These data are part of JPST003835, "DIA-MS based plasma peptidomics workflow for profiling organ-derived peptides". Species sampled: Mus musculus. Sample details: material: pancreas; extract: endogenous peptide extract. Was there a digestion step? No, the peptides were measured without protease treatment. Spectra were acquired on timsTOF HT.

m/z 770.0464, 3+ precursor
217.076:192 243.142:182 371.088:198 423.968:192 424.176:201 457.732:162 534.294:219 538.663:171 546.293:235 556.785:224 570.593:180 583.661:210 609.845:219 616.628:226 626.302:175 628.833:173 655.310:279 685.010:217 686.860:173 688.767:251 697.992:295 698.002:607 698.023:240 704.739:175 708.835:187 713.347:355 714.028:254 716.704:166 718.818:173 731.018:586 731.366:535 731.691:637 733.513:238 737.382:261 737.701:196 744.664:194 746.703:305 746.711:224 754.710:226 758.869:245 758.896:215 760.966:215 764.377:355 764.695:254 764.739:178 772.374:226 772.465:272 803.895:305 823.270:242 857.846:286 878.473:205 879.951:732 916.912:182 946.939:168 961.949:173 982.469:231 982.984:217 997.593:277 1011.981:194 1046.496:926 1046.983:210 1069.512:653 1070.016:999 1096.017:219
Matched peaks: 772.465 = y7; 686.860 = y12^2+; 758.869 = y14^2+ +GS; 879.951 = y16^2+ +NK; 1069.512 = y19^2+ +SEY; 713.347 = y19^3+; 982.469 = b18^2+; 1046.496 = b19^2+ +Q; 1096.017 = b20^2+ +V; 916.912 = b17-H2O^2+; 764.377 = prec-NH3^3+; 1070.016 = y19^2+ M+1
Interpretation: AVSEYNKGSNDAYHSRAIQVV - 0.90
Modifications: none | Explained intensity: 29% | Backbone bonds with an ion: 8 of 20 | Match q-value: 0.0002 | Source protein: Cystatin-C (Cst3, P21460) | Position in protein: 50-70 | Species: Mus musculus | Precursor neutral mass: 2307.117 Da | Order taken from the database: A1-V2, S3-Y5, N6-K7, G8-S9, N10-H14, S15-I18